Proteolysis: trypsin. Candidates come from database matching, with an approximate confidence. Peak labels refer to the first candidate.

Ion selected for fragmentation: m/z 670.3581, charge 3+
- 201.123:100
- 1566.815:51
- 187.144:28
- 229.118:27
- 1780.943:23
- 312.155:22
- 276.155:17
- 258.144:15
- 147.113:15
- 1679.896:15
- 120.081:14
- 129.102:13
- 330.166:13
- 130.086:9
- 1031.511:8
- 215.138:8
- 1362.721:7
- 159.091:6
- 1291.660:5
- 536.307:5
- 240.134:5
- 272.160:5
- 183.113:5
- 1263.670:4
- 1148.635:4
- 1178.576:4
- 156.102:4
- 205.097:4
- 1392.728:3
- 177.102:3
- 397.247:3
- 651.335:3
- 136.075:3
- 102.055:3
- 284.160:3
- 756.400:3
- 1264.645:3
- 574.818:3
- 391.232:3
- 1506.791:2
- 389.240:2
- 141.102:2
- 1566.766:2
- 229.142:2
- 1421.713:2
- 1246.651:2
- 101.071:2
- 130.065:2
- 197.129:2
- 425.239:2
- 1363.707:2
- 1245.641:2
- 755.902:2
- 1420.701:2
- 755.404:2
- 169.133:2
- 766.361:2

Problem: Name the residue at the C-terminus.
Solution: Lysine [K].

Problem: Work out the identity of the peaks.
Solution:
* 147.11 = y1
* 276.16 = y2
* 389.24 = y3
* 536.31 = y4
* 651.34 = y5
* 766.36 = y6
* 1148.64 = y9
* 574.82 = y9++
* 1362.72 = y11
* 755.40 = y12++
* 1566.82 = y13
* 1679.90 = y14
* 1780.94 = y15
* 229.12 = b2
* 330.17 = b3
* 129.10 = y1-H2O
* 130.09 = y1-NH3
* 258.14 = y2-H2O
* 1245.64 = y10-H2O
* 312.16 = b3-H2O
* 425.24 = b4-H2O
* 201.12 = a2
* 177.10 = GF-CO internal
* 187.14 = IT-CO internal
* 197.13 = IT-H2O internal
* 205.10 = GF internal
* 215.14 = IT internal
* 272.16 = TLG internal
* 102.06 = immonium E
* 120.08 = immonium F
* 755.90 = y12++ 13C
* 756.40 = y12++ 13C2
* 1246.65 = y10-H2O 13C

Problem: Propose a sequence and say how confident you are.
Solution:
1. DITLGFVDLLRDDFIEK (confidence 99%)